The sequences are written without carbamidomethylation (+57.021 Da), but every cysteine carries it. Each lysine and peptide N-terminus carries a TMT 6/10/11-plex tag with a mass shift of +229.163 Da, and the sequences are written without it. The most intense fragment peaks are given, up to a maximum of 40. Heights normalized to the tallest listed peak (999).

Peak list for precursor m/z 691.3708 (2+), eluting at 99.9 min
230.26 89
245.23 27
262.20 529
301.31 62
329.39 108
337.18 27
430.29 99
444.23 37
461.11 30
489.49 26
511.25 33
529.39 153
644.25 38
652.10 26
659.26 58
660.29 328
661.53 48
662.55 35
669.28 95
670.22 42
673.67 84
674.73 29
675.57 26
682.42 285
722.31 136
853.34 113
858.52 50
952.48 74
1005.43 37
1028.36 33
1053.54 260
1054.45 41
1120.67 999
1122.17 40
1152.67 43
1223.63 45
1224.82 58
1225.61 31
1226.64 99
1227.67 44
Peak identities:
* 245.23 = y(2)-17
* 262.20 = y(2)
* 301.31 = a(1)
* 329.39 = b(1)
* 430.29 = b(2)
* 511.25 = b(3)-18
* 529.39 = b(3)
* 660.29 = b(4)
* 682.42 = parent-18^2+
* 722.31 = y(6)
* 853.34 = y(7)
* 858.52 = b(6)
* 952.48 = y(8)
* 1053.54 = y(9)
* 1054.45 = y(9) iso1
* 1120.67 = b(8)
Proposed sequence: VTVMPTFDSR [0.99]
Modified residues: only the fixed ones
Chemical formula: C58[13C]4H101N14[15N]O18S
Theoretical neutral mass: 1380.7274 Da
Mass error: -0.3 ppm
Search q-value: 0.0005
From protein: Uncharacterized protein (PAPYR_6531, A0ABQ8UEZ3)
Species: Paratrimastix pyriformis

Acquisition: Origin (species): Paratrimastix pyriformis. Sample conditions: material: cells; tmt channels: differential centrifugation subcellular fractions (LOPIT). Peptides were produced with trypsin as the protease. Spectra from Orbitrap Fusion, fragmentation method CID. Low-resolution MS/MS; allow 0.5 m/z on fragment masses.